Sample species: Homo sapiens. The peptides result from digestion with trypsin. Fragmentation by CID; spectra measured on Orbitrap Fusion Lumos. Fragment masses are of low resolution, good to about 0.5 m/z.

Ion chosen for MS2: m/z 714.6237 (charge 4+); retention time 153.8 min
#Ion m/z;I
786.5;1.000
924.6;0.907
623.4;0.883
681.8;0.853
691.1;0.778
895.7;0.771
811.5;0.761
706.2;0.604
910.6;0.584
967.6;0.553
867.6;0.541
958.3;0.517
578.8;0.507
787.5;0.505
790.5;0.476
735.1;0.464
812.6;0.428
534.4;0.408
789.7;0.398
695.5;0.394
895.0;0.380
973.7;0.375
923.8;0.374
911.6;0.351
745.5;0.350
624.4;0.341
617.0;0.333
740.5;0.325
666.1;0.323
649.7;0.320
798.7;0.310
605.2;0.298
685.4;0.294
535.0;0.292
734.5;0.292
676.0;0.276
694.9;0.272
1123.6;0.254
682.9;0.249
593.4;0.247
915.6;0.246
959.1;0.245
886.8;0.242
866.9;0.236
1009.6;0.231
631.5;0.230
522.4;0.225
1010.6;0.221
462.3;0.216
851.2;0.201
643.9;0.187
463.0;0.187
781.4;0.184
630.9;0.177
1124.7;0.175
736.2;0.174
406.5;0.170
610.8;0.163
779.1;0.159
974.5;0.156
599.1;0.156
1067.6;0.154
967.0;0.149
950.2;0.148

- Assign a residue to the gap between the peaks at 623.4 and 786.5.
  For a gap of 163.1, the match is tyrosine (Y), with residue mass 163.1.

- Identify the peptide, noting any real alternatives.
  [+229.1629]-YSLFAVVNHQGTLESGHYTSFIR
Certainty: high

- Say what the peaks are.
  462.3: b2-H2O or y7²⁺; 522.4: y4; 593.4: b3; 599.1: y10²⁺; 623.4: y5; 624.4: y5 M+1; 630.9: b9²⁺; 649.7: y17³⁺; 691.1: b17³⁺; 694.9: b10²⁺; 706.2: y12²⁺ or y19³⁺; 734.5: y13²⁺; 740.5: b4; 779.1: b19³⁺; 786.5: y6; 787.5: y6 M+1; 798.7: y14²⁺; 811.5: b5; 812.6: b5 M+1; 866.9: y15²⁺; 910.6: b6; 911.6: b6 M+1; 967.0: b16²⁺; 973.7: y17²⁺; 1009.6: b7; 1067.6: y9

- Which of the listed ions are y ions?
  y4, y5, y6, y9, y10, y13, y14, y15 and y17.

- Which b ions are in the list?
  b3, b4, b5, b6, b7, b9, b10, b16, b17 and b19.